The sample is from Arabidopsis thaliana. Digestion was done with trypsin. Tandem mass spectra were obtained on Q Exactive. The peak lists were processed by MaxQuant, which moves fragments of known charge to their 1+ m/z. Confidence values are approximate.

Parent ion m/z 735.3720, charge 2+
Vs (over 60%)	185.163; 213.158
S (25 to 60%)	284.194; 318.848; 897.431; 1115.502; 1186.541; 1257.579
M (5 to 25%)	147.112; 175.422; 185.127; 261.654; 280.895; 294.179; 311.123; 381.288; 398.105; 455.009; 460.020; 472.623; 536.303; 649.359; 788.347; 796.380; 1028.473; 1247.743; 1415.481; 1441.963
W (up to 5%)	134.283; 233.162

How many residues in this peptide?
The peptide is 13 residues long.

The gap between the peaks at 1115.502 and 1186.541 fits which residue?
The step is 71.039; alanine (A) has residue mass 71.037 and matches it.

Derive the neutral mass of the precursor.
In daltons, 1468.729, from (m/z − 1.00728) × 2.

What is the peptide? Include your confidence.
{"VLAASMTMEEIFK": 0.99}

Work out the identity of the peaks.
y1	147.112
LA internal	185.127
a2	185.163
b2	213.158
b3	284.194
y2	294.179
y4	536.303
y6	796.380
y7	897.431
y8	1028.473
y9	1115.502
y10	1186.541
y11	1257.579